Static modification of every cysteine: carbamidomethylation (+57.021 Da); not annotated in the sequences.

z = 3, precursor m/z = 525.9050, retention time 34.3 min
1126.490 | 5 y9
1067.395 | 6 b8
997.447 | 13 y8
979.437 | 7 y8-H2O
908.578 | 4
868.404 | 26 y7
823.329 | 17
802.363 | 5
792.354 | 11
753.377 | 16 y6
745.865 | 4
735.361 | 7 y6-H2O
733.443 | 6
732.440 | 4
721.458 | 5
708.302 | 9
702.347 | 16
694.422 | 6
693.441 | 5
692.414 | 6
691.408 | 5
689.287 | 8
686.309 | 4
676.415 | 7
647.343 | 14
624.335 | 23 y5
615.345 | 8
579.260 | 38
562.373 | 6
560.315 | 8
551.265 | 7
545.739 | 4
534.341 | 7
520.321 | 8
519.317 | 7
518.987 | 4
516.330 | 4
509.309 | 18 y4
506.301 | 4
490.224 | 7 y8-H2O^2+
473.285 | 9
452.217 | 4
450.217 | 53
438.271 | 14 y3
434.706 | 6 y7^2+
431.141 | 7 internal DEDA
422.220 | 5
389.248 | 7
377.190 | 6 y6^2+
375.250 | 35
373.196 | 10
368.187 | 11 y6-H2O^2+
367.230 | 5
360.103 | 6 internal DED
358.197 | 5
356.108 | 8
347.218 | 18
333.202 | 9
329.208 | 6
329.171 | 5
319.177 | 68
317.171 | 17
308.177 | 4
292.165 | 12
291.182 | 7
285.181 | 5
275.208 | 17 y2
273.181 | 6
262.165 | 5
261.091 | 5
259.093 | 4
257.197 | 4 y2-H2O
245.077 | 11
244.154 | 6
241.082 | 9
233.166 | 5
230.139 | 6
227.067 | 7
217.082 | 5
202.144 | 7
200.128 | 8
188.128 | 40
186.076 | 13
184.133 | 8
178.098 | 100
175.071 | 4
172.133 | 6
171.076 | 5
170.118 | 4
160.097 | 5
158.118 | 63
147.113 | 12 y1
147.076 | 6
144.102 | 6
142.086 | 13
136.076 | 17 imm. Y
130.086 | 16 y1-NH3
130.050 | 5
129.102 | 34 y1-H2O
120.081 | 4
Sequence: [+42.0106]-YLMEEDEDAYKK 0.90
Modified residues: acetylation on the N-terminus
Calculated monoisotopic mass: 1574.6810 Da
Share of listed intensity explained: 24%
Bond coverage: 9 of 11
Organism: Homo sapiens
Observed mass: 1574.693 Da
Residues the ladder does not order: Y1-M3

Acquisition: The sample was taken from Homo sapiens. Sample conditions: run type: fraction series; strain: HEK293; material: cells; dose: 250 µg peptide; fraction: 03. The protease here was trypsin. Fragmentation | HCD.